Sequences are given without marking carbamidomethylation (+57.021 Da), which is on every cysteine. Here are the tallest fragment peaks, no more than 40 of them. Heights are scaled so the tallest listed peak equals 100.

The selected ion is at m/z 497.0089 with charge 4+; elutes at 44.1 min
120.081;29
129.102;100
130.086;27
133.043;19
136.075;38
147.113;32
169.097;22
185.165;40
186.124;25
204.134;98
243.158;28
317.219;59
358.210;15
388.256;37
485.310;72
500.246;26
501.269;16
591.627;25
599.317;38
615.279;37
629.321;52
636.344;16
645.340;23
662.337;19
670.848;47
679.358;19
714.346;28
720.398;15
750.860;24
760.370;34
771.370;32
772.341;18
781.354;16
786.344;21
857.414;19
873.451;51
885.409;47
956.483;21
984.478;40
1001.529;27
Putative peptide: VIRDDN(+0.98)GNVKLDCPAIGK
Confidence in the match: 99%
Chemical formula: C83H141N25O29S
Precursor mass error: +0.9 ppm
Intensity explained: 82%
Backbone bonds with an ion: 15 of 17
Precursor neutral mass: 1984.006 Da
Residues the ladder does not order: R3-D5
Fragment annotation: y1-18 at 129.10, y2 at 204.13, y5 at 485.31, y3 at 317.22, y17^3 at 629.32, y8 at 873.45, b8 at 885.41, b12^2 at 670.85, a2 at 185.17, b9 at 984.48, b5 at 599.32, y4 at 388.26, y7 at 760.37, y1 at 147.11, b7 at 771.37, b6 at 714.35, y5^2 at 243.16, y1-17 at 130.09, int(IRDD) at 500.25, y2-18 at 186.12, y16^3 at 591.63, b13^2 at 750.86, y6 at 645.34, int(PA) at 169.10, a9 at 956.48, b12-17^2 at 662.34, a8 at 857.41, immonium C(cam) at 133.04, y12^2 at 636.34

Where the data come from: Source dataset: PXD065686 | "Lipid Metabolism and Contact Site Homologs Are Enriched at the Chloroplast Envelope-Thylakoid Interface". The sample under study is from Lathyrus oleraceus. Sample conditions: material: chloroplast membrane fraction; extract: sucrose gradient membrane fraction, in-gel tryptic digest. Digested with trypsin. The measurements were made on Orbitrap Eclipse.